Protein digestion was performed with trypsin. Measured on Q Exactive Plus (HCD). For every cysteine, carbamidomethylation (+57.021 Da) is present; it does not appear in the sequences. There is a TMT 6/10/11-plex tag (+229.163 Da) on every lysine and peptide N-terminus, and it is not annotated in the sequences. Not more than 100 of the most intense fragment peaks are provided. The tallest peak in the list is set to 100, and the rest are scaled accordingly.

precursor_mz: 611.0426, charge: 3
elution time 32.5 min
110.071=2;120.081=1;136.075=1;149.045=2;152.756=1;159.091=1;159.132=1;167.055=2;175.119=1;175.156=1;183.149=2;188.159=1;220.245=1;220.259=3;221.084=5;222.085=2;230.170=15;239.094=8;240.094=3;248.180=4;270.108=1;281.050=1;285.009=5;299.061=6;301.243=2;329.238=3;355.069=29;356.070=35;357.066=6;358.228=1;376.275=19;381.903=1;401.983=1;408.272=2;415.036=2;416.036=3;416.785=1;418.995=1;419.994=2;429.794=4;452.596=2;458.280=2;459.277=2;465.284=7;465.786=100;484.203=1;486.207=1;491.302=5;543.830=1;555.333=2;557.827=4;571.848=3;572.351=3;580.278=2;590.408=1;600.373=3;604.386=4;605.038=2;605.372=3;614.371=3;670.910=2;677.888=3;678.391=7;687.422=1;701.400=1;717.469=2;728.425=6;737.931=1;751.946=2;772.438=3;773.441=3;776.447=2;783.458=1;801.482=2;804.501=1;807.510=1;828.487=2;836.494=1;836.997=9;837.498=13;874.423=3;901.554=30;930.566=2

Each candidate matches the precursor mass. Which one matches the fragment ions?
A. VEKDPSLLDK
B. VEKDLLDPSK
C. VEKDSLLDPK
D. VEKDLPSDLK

A. The number of matched b and y ions is 17 for A, 10 for B, 10 for C and 12 for D.

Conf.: almost certain, 99%
Assigned peaks: 465.786 b4++, 901.554 y6, 376.275 y1, 230.170 whole tag, 728.425 b9++, 491.302 y2, 604.386 y3, 557.827 b6++, 605.372 parent-NH3+++, 329.238 b1, 614.371 b7++, 717.469 y4, 301.243 a1, 751.946 y9++, 930.566 b4, 670.910 b8++, 605.038 parent-H2O+++, 458.280 b2, 408.272 b3++, 804.501 y5, 687.422 y8++